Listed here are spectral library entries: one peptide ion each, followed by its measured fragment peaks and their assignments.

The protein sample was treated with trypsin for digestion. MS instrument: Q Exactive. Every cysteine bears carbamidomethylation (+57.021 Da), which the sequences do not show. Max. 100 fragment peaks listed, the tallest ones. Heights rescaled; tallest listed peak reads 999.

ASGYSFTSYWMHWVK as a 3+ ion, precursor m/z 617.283
129.102 (492) [y1-H2O]
130.065 (106)
130.086 (159) [y1-NH3]
131.082 (178) [a2]
133.043 (152)
136.076 (903) [imm(Y)]
141.066 (81) [b2-H2O]
141.102 (66)
147.113 (229) [y1]
153.066 (37)
159.077 (135) [b2]
159.092 (281) [imm(W)]
169.097 (42)
171.113 (143)
173.128 (60)
175.119 (39)
181.097 (82)
186.124 (196)
193.097 (284)
197.129 (41)
198.087 (118) [b3-H2O]
199.180 (46)
207.113 (287)
209.092 (43)
214.119 (97)
221.092 (103)
221.128 (72)
223.108 (65)
226.119 (128)
227.103 (290)
228.134 (76)
233.165 (45)
235.108 (112)
240.134 (105)
241.064 (45)
244.109 (69)
244.129 (149)
244.165 (41)
246.181 (65) [y2]
249.123 (62)
258.091 (45)
258.145 (336)
258.160 (44)
269.107 (53)
276.156 (334)
290.114 (99) [SGY-H2O internal]
296.151 (63)
302.085 (192)
308.124 (106) [SGY internal]
318.144 (55) [SFT-H2O internal]
319.111 (170)
324.145 (141)
336.155 (44) [SFT internal]
339.203 (62)
341.128 (137)
347.106 (129)
351.167 (75)
356.145 (244)
357.192 (116)
357.214 (50)
359.138 (91)
374.155 (45)
375.101 (179)
376.133 (41)
387.188 (146)
405.200 (92)
420.159 (105)
423.214 (52) [HWV internal]
430.143 (41)
432.261 (166) [y3]
448.154 (153)
455.186 (149) [WMH internal]
462.115 (62)
465.180 (38)
466.230 (49)
470.276 (49)
484.241 (87)
501.198 (43)
502.251 (999)
507.137 (78)
535.132 (76)
552.315 (44)
569.319 (193) [y4]
608.184 (180)
615.335 (129)
652.341 (58)
700.360 (139) [y5]
760.279 (47)
785.441 (161)
788.270 (49)
873.356 (53)
886.439 (188) [y6]
891.362 (53)
971.521 (119)
992.410 (54)
1049.502 (103) [y7]
1084.605 (52)
1136.537 (166) [y8]
1237.584 (158) [y9]
1471.684 (40) [y11]
Certainty: high

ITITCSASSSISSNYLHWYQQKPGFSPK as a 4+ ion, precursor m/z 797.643
220.075 (80) [CS-CO internal]
226.082 (60)
226.155 (72) [y2-H2O]
227.049 (64)
228.098 (52)
228.134 (74)
230.059 (47) [CS-H2O internal]
234.091 (74) [TC-CO internal]
239.151 (37)
240.098 (55)
244.093 (81)
244.166 (213) [y2]
248.070 (104) [CS internal]
251.150 (45) [LH internal]
258.108 (102)
262.086 (244) [TC internal]
270.145 (51)
272.135 (36)
289.162 (371)
297.119 (50)
298.176 (78) [TIT-H2O internal]
301.096 (125) [CSA-H2O internal]
302.150 (38) [PGF internal]
310.212 (216) [b3-H2O]
315.130 (73)
316.187 (99) [TIT internal]
319.107 (127) [CSA internal]
323.208 (36)
324.146 (58) [HW internal]
331.107 (93) [TCS-H2O internal]
331.198 (160) [y3]
333.156 (100)
349.117 (85) [TCS internal]
357.159 (78)
365.146 (37) [SNY internal]
371.172 (61)
384.153 (44)
388.129 (43)
389.182 (94) [PGFS internal]
402.142 (97)
404.189 (42)
406.140 (41) [CSAS internal]
411.260 (54) [b4-H2O]
420.152 (47) [TCSA internal]
424.183 (43)
429.271 (78) [b4]
452.178 (52) [SSNY internal]
458.207 (43)
505.236 (55)
517.278 (56) [y5-H2O]
535.288 (61) [y5]
565.263 (35)
566.366 (69)
614.330 (82) [y6-H2O]
618.320 (77)
632.340 (999) [y6]
702.318 (93)
729.358 (63) [b7-H2O]
760.435 (160) [y7]
774.412 (80)
871.406 (43)
888.401 (74)
888.493 (64) [y8]
902.470 (76)
971.464 (36)
999.531 (61) [y9-NH3]
1015.557 (50)
1016.557 (161) [y9]
1025.002 (37) [y17-H2O^2]
1152.620 (35)
1179.620 (260) [y10]
1195.655 (43)
1259.621 (46)
1259.644 (58)
1347.644 (41)
1347.692 (41) [y11-H2O]
1348.664 (40) [y11-NH3]
1365.694 (270) [y11]
1420.656 (39)
1435.672 (59)
1502.753 (383) [y12]
1574.781 (53)
1577.862 (51)
1594.875 (93)
1615.837 (123) [y13]
1778.902 (61) [y14]
1892.940 (62) [y15]
1979.975 (157) [y16]
2048.042 (46)
2049.989 (100) [y17-NH3]
2067.007 (549) [y17]
2180.091 (122) [y18]
2250.106 (44) [y19-NH3]
2267.127 (180) [y19]
2354.156 (174) [y20]
2424.182 (53) [y21-NH3]
2441.188 (195) [y21]
2512.224 (124) [y22]
2599.256 (171) [y23]
2760.289 (76)
Certainty: high